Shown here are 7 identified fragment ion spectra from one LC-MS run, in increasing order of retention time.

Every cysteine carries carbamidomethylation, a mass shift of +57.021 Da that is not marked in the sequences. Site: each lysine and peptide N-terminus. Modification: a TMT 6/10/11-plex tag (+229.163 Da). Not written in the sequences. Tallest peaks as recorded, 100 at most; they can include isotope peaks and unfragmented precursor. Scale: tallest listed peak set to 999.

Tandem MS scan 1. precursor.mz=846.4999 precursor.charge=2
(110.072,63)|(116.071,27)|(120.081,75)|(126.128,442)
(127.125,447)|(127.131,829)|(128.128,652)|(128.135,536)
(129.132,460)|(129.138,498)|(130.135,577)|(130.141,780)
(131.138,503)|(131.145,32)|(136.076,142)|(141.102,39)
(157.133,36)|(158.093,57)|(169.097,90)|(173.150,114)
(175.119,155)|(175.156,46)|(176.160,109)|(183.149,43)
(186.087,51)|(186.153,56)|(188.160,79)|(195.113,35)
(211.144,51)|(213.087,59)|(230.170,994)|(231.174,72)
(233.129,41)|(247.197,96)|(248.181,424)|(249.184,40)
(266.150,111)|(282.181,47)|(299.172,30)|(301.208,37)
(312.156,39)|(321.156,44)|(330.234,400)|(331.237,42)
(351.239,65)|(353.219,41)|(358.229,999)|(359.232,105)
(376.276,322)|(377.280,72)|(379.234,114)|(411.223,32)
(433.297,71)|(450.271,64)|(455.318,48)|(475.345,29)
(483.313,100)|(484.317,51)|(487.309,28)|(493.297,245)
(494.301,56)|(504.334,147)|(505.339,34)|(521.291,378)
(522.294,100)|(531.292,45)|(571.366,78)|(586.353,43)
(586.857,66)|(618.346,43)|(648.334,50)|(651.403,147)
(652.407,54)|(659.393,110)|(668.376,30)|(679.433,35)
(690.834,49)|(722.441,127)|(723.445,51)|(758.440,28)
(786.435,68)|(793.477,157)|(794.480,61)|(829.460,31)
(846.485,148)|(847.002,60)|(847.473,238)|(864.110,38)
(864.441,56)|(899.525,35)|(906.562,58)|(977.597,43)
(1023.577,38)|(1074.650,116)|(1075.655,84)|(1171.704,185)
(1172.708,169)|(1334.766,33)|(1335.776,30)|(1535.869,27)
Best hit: QYPPAIAAFQK
Assignment confidence: 0.99
Modifications: only the fixed ones; Precursor neutral mass: 1690.985 Da
Peak assignments:
120.081,imm. F
126.128,reporter ion
127.125,reporter ion
127.131,reporter ion
128.128,reporter ion
128.135,reporter ion
129.132,reporter ion
129.138,reporter ion
130.135,reporter ion
130.141,reporter ion
131.138,reporter ion
131.145,reporter ion
136.076,imm. Y
141.102,internal-PA-CO
169.097,internal-PA
195.113,internal-PP
230.170,whole tag
231.174,whole tag 13C
266.150,internal-PPA
282.181,internal-PAI
330.234,a1
331.237,a1 13C
353.219,internal-PAIA
358.229,b1
359.232,b1 13C
376.276,y1
377.280,y1 13C
379.234,internal-PPAI
450.271,internal-PPAIA
487.309,y2-NH3
493.297,a2
494.301,a2 13C
504.334,y2
505.339,y2 13C
521.291,b2
522.294,b2 13C
586.353,y9 2+
618.346,b3
651.403,y3
652.407,y3 13C
722.441,y4
723.445,y4 13C
758.440,a5
786.435,b5
793.477,y5
794.480,y5 13C
899.525,b6
906.562,y6
977.597,y7
1023.577,b8-H2O
1074.650,y8
1075.655,y8 13C
1171.704,y9
1172.708,y9 13C
1334.766,y10
1335.776,y10 13C

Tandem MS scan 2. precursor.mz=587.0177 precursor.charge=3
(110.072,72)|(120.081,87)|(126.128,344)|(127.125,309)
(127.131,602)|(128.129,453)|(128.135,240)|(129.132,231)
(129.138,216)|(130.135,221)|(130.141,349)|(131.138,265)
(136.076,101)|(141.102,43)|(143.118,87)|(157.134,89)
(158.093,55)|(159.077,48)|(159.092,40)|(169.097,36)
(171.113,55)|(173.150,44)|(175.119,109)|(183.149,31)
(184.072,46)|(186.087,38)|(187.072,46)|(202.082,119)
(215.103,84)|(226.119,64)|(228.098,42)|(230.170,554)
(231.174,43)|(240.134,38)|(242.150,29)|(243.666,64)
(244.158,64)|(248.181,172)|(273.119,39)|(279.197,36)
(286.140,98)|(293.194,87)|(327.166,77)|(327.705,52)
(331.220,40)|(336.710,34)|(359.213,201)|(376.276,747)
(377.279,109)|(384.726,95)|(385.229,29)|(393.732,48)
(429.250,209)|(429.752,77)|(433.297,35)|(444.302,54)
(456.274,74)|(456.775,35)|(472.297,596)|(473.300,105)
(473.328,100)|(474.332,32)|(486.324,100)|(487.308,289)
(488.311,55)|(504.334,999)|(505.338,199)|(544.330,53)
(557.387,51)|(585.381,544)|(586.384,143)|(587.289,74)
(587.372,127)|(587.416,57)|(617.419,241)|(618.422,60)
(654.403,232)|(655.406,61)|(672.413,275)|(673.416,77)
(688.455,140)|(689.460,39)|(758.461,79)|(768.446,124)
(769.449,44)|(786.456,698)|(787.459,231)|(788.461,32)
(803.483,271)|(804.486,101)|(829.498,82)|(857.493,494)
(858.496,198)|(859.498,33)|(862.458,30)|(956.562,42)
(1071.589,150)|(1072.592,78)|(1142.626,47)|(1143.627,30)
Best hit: ELISNAVDAIQK
Assignment confidence: 0.99
Modifications: only the fixed ones; Species: Synechococcus elongatus; Precursor neutral mass: 1758.031 Da
Peak assignments:
126.128,reporter ion
127.125,reporter ion
127.131,reporter ion
128.129,reporter ion
128.135,reporter ion
129.132,reporter ion
129.138,reporter ion
130.135,reporter ion
130.141,reporter ion
131.138,reporter ion
143.118,internal-AV-CO
158.093,internal-NA-CO
159.077,internal-DA-CO
171.113,internal-AV
184.072,internal-SN-H2O
186.087,internal-NA
187.072,internal-DA
202.082,internal-SN
215.103,internal-VD
230.170,whole tag
231.174,whole tag 13C
242.150,internal-IQ
244.158,y2-NH3 2+
273.119,internal-SNA
286.140,internal-AVD
331.220,a1
359.213,b1
376.276,y1
377.279,y1 13C
393.732,y5-NH3 2+
444.302,a2
472.297,b2
473.300,b2 13C
486.324,y2-H2O
487.308,y2-NH3
488.311,y2-NH3 13C
504.334,y2
505.338,y2 13C
557.387,a3
585.381,b3
586.384,b3 13C
617.419,y3
618.422,y3 13C
654.403,b4-H2O
655.406,b4-H2O 13C
672.413,b4
673.416,b4 13C
688.455,y4
689.460,y4 13C
758.461,a5
768.446,b5-H2O
769.449,b5-H2O 13C
786.456,b5
787.459,b5 13C
788.461,b5 13C2
803.483,y5
804.486,y5 13C
829.498,a6
857.493,b6
858.496,b6 13C
859.498,b6 13C2
956.562,b7
1071.589,b8
1072.592,b8 13C
1142.626,b9
1143.627,b9 13C

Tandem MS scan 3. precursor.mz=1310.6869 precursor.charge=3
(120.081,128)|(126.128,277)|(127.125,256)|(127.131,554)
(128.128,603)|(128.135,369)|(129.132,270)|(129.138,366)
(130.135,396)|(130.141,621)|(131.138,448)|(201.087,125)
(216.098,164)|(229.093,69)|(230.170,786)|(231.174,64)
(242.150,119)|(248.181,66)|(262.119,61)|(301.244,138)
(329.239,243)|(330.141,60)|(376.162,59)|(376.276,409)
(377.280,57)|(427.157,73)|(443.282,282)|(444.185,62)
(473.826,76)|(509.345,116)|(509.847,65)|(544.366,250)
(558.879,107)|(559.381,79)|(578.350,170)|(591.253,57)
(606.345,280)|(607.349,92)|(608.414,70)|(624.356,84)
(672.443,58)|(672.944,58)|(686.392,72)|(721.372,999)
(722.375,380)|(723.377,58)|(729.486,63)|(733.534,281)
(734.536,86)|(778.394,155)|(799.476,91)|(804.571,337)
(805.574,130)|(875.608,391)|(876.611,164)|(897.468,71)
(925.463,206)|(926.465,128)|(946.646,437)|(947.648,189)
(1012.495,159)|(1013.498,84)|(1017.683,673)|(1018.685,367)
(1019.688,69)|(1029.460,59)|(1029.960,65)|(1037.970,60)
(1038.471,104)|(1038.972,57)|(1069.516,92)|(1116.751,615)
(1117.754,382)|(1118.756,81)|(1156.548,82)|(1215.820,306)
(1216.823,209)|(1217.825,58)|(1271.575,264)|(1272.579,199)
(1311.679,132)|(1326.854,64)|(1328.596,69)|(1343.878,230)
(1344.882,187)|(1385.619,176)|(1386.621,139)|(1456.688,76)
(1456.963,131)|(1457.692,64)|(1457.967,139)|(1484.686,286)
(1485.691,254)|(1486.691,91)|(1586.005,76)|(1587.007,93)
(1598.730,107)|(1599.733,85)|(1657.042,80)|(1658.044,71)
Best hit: VNYNGFSGSDGGVNTNNFAEAELQVVAAAAKK
Assignment confidence: 0.99
Modifications: only the fixed ones; Species: Synechococcus elongatus; Precursor neutral mass: 3929.039 Da
Peak assignments:
120.081,imm. F
126.128,reporter ion
127.125,reporter ion
127.131,reporter ion
128.128,reporter ion
128.135,reporter ion
129.132,reporter ion
129.138,reporter ion
130.135,reporter ion
130.141,reporter ion
131.138,reporter ion
201.087,internal-AE
216.098,internal-NT
229.093,internal-NN
230.170,whole tag
231.174,whole tag 13C
242.150,internal-LQ
262.119,internal-NF
301.244,a1
329.239,b1
330.141,internal-NTN
376.162,internal-NNF
376.276,y1
377.280,y1 13C
443.282,b2
444.185,internal-NTNN
473.826,y5 2+
509.345,y6 2+
509.847,y6 2+ 13C
558.879,y7 2+
559.381,y7 2+ 13C
578.350,a3
606.345,b3
607.349,b3 13C
608.414,y8 2+
672.443,y9 2+
672.944,y9 2+ 13C
733.534,y2
734.536,y2 13C
804.571,y3
805.574,y3 13C
875.608,y4
876.611,y4 13C
946.646,y5
947.648,y5 13C
1017.683,y6
1018.685,y6 13C
1019.688,y6 13C2
1116.751,y7
1117.754,y7 13C
1118.756,y7 13C2
1215.820,y8
1216.823,y8 13C
1217.825,y8 13C2
1326.854,y9-NH3
1343.878,y9
1344.882,y9 13C
1456.963,y10
1457.967,y10 13C
1586.005,y11
1587.007,y11 13C
1657.042,y12
1658.044,y12 13C

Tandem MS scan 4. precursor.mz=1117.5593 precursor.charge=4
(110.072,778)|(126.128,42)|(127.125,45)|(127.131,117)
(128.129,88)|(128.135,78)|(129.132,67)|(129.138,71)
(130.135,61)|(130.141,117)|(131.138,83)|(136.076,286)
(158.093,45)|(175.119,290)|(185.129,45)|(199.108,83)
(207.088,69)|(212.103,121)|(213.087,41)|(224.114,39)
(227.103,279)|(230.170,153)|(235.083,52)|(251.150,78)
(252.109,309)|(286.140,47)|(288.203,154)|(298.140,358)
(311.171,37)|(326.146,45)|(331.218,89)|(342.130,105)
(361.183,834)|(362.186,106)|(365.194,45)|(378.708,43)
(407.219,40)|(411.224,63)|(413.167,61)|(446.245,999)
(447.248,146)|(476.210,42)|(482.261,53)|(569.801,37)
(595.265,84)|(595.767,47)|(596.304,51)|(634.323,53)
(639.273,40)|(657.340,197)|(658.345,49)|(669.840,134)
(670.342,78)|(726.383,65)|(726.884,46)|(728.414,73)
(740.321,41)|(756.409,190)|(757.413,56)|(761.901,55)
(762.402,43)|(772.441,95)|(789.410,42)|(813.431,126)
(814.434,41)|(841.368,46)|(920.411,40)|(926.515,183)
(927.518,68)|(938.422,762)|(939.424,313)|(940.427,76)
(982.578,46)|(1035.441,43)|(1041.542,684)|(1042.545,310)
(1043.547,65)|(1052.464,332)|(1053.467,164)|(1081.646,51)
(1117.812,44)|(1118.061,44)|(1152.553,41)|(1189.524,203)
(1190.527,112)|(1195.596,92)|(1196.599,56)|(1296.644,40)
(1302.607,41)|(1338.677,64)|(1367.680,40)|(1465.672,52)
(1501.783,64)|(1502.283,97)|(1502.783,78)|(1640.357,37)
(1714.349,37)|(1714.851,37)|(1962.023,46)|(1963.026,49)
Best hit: TDPNVGLDPEALALATPPRDSVESLVDYLHNPTTYDGER
Assignment confidence: 0.99
Modifications: only the fixed ones; Species: Synechococcus elongatus; Precursor neutral mass: 4466.208 Da
Peak assignments:
110.072,imm. H
126.128,reporter ion
127.125,reporter ion
127.131,reporter ion
128.129,reporter ion
128.135,reporter ion
129.132,reporter ion
129.138,reporter ion
130.135,reporter ion
130.141,reporter ion
131.138,reporter ion
136.076,imm. Y
158.093,y1-NH3
175.119,y1
185.129,internal-AL
199.108,internal-TP
212.103,internal-PN
213.087,internal-DP
224.114,internal-HN-CO
227.103,internal-PE
230.170,whole tag
251.150,internal-LH
252.109,internal-HN
286.140,internal-GLD
298.140,internal-PEA
311.171,internal-PNV
331.218,b1
342.130,internal-DPE
361.183,y3
362.186,y3 13C
365.194,internal-LHN
411.224,internal-PEAL
413.167,internal-DPEA
446.245,b2
447.248,b2 13C
476.210,y4
482.261,internal-PEALA
595.265,y10 2+
595.767,y10 2+ 13C
596.304,internal-PNVGLD
639.273,y5
657.340,b4
658.345,b4 13C
728.414,a5
740.321,y6
756.409,b5
757.413,b5 13C
813.431,b6
814.434,b6 13C
841.368,y7
920.411,y8-H2O
926.515,b7
927.518,b7 13C
938.422,y8
939.424,y8 13C
940.427,y8 13C2
1035.441,y9-NH3
1041.542,b8
1042.545,b8 13C
1043.547,b8 13C2
1052.464,y9
1053.467,y9 13C
1189.524,y10
1190.527,y10 13C
1302.607,y11
1338.677,b11
1465.672,y12
1501.783,b27 2+
1502.283,b27 2+ 13C
1502.783,b27 2+ 13C2

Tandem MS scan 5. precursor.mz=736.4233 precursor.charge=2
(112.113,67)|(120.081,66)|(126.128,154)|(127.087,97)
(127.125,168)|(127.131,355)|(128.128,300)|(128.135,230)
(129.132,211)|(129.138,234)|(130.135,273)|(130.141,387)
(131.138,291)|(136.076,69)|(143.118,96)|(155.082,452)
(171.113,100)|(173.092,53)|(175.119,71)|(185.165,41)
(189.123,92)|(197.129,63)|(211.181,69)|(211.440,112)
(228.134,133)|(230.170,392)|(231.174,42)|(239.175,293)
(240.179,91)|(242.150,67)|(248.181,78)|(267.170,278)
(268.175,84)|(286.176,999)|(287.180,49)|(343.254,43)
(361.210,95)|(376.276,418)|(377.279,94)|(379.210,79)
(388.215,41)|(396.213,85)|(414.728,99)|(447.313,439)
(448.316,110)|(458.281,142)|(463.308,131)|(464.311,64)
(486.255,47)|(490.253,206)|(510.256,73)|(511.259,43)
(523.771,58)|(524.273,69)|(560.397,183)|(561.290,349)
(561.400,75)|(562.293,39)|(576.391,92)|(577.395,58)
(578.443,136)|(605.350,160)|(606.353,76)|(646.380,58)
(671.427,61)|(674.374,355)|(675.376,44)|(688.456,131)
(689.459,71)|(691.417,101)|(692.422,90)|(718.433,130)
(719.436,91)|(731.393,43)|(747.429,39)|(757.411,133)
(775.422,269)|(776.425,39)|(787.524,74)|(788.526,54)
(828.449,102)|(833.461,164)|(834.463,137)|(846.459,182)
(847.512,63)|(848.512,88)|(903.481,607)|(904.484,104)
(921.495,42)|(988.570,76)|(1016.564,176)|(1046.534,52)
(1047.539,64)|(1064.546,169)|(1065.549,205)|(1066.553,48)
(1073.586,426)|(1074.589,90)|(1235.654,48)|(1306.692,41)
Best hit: MEALTAGLGIPGL
Assignment confidence: 0.99
Modifications: only the fixed ones; Species: Synechococcus elongatus; Precursor neutral mass: 1470.832 Da
Peak assignments:
126.128,reporter ion
127.125,reporter ion
127.131,reporter ion
128.128,reporter ion
128.135,reporter ion
129.132,reporter ion
129.138,reporter ion
130.135,reporter ion
130.141,reporter ion
131.138,reporter ion
171.113,y2-H2O
189.123,y2
228.134,internal-GLG
230.170,whole tag
231.174,whole tag 13C
242.150,internal-AGL
286.176,y3
287.180,y3 13C
361.210,b1
490.253,b2
561.290,b3
562.293,b3 13C
646.380,a4
674.374,b4
675.376,b4 13C
747.429,a5
757.411,b5-H2O
775.422,b5
776.425,b5 13C
828.449,b6-H2O
846.459,b6
903.481,b7
904.484,b7 13C
988.570,a8
1016.564,b8
1073.586,b9
1074.589,b9 13C
Probable second peptide in the scan: IDFIDSSGLGALVQLAK/3 at m/z 735.77, with y1 376.276, y2 447.313, b2 458.281, y3 560.397, b3 605.350, y4 688.456, b4 718.433, y5 787.524, b5 833.461, b8 1064.546

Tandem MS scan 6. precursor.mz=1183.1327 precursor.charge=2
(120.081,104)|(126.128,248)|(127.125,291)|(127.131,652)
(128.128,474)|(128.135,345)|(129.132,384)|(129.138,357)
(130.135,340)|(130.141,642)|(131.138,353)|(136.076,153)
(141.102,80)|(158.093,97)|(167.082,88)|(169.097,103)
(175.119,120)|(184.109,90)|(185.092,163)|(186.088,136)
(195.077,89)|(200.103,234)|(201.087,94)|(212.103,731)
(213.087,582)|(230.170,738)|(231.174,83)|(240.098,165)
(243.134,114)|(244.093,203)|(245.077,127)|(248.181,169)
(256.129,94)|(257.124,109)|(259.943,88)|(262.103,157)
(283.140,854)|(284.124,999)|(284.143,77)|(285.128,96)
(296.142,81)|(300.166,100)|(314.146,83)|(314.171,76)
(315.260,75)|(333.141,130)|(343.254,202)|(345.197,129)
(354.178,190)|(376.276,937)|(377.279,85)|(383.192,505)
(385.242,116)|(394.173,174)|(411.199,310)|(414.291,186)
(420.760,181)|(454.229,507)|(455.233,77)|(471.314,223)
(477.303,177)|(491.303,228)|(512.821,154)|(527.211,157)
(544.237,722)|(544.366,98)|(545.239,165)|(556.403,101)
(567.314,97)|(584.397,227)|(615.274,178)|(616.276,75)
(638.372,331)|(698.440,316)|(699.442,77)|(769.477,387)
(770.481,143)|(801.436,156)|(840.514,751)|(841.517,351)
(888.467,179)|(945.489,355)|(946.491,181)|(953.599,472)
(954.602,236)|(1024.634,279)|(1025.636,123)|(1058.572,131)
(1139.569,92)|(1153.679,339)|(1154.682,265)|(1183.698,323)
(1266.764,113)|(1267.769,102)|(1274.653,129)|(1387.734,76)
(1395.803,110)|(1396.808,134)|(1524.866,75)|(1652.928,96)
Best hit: LAGINAAIAELEQQVAPNAQD
Assignment confidence: 0.99
Modifications: only the fixed ones; Precursor neutral mass: 2364.251 Da
Peak assignments:
126.128,reporter ion
127.125,reporter ion
127.131,reporter ion
128.128,reporter ion
128.135,reporter ion
129.132,reporter ion
129.138,reporter ion
130.135,reporter ion
130.141,reporter ion
131.138,reporter ion
230.170,whole tag
231.174,whole tag 13C
244.093,y2-H2O
245.077,y2-NH3
257.124,internal-NAA
262.103,y2
283.140,internal-APN
284.143,internal-APN 13C
314.146,internal-NAQ
314.171,internal-IAE
315.260,a1
333.141,y3
343.254,b1
354.178,internal-APNA
411.199,internal-PNAQ
414.291,b2
471.314,b3
527.211,y5-NH3
544.237,y5
545.239,y5 13C
556.403,a4
584.397,b4
615.274,y6
616.276,y6 13C
698.440,b5
699.442,b5 13C
769.477,b6
770.481,b6 13C
840.514,b7
841.517,b7 13C
953.599,b8
954.602,b8 13C
1024.634,b9
1025.636,b9 13C
1153.679,b10
1154.682,b10 13C
1266.764,b11
1267.769,b11 13C
1395.803,b12
1396.808,b12 13C

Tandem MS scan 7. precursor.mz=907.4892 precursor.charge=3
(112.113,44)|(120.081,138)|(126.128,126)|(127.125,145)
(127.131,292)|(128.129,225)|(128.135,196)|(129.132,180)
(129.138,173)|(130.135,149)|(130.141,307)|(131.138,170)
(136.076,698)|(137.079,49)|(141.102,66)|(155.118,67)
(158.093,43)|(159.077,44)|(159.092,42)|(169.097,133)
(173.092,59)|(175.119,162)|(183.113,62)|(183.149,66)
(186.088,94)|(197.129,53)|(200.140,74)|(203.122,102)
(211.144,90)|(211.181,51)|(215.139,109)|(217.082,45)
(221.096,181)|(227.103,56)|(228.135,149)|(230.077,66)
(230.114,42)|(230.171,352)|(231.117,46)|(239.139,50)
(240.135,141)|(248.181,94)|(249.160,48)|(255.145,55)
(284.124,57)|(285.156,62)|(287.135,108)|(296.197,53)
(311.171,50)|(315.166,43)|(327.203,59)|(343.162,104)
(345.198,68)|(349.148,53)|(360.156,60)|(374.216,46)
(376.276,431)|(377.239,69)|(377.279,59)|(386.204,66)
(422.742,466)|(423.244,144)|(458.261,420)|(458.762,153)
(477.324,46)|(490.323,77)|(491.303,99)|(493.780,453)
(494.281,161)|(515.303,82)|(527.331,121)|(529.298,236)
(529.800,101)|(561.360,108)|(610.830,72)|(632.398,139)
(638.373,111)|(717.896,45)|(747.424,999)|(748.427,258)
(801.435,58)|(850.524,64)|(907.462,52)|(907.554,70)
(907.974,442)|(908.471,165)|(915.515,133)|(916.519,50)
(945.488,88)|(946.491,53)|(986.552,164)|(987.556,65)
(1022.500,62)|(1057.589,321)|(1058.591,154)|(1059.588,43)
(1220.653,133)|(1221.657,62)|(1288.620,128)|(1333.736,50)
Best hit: FLAADPAAAYITGQVINIDGGLVMA
Assignment confidence: 0.90
Modifications: only the fixed ones; Species: Synechococcus elongatus; Precursor neutral mass: 2719.446 Da
Peak assignments:
120.081,imm. F
126.128,reporter ion
127.125,reporter ion
127.131,reporter ion
128.129,reporter ion
128.135,reporter ion
129.132,reporter ion
129.138,reporter ion
130.135,reporter ion
130.141,reporter ion
131.138,reporter ion
136.076,imm. Y
137.079,imm. Y 13C
221.096,y2
228.135,internal-GGL
230.077,internal-DGG
230.171,whole tag
240.135,internal-PAA
284.124,internal-ADP
285.156,internal-GQV
287.135,internal-TGQ
311.171,internal-PAAA
327.203,internal-VIN
343.162,internal-NID
377.239,b1
386.204,internal-TGQV
490.323,b2
561.360,b3
632.398,b4
747.424,b5
748.427,b5 13C
915.515,b7
916.519,b7 13C
986.552,b8
987.556,b8 13C
1057.589,b9
1058.591,b9 13C
1059.588,b9 13C2
1220.653,b10
1221.657,b10 13C
1333.736,b11

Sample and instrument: The sample was sourced from Synechococcus elongatus PCC 7942 = FACHB-805. Sample details: strain: PCC 7942. Proteins were proteolysed with trypsin. MS instrument: Q Exactive HF.